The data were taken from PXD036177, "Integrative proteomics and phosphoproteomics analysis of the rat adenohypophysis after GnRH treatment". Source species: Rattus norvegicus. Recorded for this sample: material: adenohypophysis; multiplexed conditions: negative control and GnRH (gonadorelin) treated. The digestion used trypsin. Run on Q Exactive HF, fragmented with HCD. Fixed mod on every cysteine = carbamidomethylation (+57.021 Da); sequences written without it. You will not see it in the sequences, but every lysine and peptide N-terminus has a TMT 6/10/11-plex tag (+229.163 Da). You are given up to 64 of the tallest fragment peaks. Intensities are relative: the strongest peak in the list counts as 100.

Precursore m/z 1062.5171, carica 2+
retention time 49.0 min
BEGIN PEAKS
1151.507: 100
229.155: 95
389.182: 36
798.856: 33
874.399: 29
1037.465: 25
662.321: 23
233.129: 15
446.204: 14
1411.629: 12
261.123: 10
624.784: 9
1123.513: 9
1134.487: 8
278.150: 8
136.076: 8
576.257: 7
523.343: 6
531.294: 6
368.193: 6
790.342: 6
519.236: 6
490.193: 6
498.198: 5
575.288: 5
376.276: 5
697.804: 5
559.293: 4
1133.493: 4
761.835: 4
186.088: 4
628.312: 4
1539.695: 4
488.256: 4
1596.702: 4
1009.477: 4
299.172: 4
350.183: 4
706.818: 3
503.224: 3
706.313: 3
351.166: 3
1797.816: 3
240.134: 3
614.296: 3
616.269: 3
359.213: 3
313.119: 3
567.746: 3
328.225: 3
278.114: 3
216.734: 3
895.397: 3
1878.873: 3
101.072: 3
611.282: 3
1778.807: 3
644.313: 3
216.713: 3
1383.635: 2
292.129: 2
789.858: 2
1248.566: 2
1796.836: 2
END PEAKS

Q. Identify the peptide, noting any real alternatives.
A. EESSPDYNPYQGISVPL [highly likely, 90%]

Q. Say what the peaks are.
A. [(229.155, "y2 +PL"), (328.225, "y3 +V"), (359.213, "b1 +E"), (488.256, "b2 +E"), (575.288, "b3 +S"), (662.321, "b4 +S"), (874.399, "b6 +PD"), (1037.465, "b7 +Y"), (1151.507, "b8 +N"), (1248.566, "b9 +P"), (1411.629, "b10 +Y"), (1539.695, "b11 +Q"), (1596.702, "b12 +G"), (1796.836, "b14 +IS"), (644.313, "b4-H2O"), (1133.493, "b8-H2O"), (1134.487, "b8-NH3"), (1778.807, "b14-H2O"), (1878.873, "b15-NH3"), (1123.513, "a8"), (1383.635, "a10"), (186.088, "QG internal"), (233.129, "PY-CO internal"), (261.123, "PY internal"), (278.114, "YN internal"), (292.129, "YQ internal"), (299.172, "QGI internal"), (389.182, "PYQ internal"), (446.204, "PYQG internal"), (490.193, "PDYN internal"), (503.224, "NPYQ internal"), (559.293, "PYQGI internal"), (101.072, "Imm-Q"), (136.076, "Imm-Y")]